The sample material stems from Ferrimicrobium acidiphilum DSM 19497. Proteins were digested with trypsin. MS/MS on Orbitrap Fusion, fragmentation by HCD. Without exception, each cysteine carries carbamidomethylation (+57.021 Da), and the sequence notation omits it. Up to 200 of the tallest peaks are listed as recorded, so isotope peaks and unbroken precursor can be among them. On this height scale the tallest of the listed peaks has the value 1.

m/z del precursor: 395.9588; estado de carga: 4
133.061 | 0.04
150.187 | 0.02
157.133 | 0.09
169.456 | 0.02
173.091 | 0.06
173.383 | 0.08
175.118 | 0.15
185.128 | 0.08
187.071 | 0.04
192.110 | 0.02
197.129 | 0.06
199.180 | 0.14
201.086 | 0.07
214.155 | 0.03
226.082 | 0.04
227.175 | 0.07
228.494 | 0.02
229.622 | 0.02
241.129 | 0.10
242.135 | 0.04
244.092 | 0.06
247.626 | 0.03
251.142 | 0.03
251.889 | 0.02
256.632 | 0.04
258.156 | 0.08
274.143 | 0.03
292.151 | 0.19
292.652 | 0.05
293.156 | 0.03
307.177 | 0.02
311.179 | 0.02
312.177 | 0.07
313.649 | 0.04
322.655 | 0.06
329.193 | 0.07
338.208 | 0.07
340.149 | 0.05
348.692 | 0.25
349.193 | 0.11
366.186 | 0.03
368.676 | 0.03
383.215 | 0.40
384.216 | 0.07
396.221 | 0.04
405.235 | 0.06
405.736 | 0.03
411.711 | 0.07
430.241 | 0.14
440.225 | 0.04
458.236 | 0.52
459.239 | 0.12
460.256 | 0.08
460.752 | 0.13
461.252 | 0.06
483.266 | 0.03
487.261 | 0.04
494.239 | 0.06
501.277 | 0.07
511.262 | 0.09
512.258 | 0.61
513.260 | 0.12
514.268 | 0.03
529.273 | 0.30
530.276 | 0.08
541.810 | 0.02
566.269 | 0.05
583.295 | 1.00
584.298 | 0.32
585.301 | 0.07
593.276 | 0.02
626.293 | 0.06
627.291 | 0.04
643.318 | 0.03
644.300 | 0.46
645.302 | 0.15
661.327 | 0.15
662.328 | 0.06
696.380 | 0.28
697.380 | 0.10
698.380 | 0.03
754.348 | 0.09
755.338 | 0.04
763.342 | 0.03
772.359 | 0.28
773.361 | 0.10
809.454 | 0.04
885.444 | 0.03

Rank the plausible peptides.
TRAEADQLLAEAHR, almost certain, 99%

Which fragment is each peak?
157.133 (int. LA-CO); 173.091 (int. AE-CO); 175.118 (y1); 185.128 (int. LA); 187.071 (int. AD); 192.110 (y3²⁺); 199.180 (int. LL-CO); 201.086 (int. AE); 227.175 (int. LL); 229.622 (b4²⁺); 241.129 (b2-NH3); 242.135 (b2-NH3+i); 244.092 (int. DQ); 247.626 (y4-H2O²⁺); 256.632 (y4²⁺); 258.156 (b2); 292.151 (y5²⁺); 292.652 (y5²⁺+i); 293.156 (y5²⁺+2i); 311.179 (b3-H2O); 312.177 (y2); 313.649 (b6-H2O²⁺); 322.655 (b6²⁺); 329.193 (b3); 348.692 (y6²⁺); 349.193 (y6²⁺+i); 366.186 (y3-NH3); 383.215 (y3); 384.216 (y3+i); 405.235 (y7²⁺); 405.736 (y7²⁺+i); 430.241 (a4); 440.225 (b4-H2O); 458.236 (b4); 459.239 (b4+i); 460.256 (y8-H2O²⁺); 460.752 (y8-NH3²⁺); 461.252 (y8-NH3²⁺+i); 501.277 (a5); 511.262 (b5-H2O); 512.258 (y4); 513.260 (y4+i); 514.268 (y4+2i); 529.273 (b5); 530.276 (b5+i); 566.269 (y5-NH3); 583.295 (y5); 584.298 (y5+i); 585.301 (y5+2i); 626.293 (b6-H2O); 627.291 (b6-H2O+i); 644.300 (b6); 645.302 (b6+i); 696.380 (y6); 697.380 (y6+i); 698.380 (y6+2i); 754.348 (b7-H2O); 755.338 (b7-NH3); 772.359 (b7); 773.361 (b7+i); 885.444 (b8)

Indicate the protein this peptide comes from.
F0F1 ATP synthase subunit B (FEAC_08010, A0A0D8FYF9), residues 72 to 85.

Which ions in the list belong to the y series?
y1, y2, y3, y4, y5, y6 and y7.

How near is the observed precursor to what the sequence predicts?
Against the calculated m/z of 395.9589, the error is -0.4 ppm.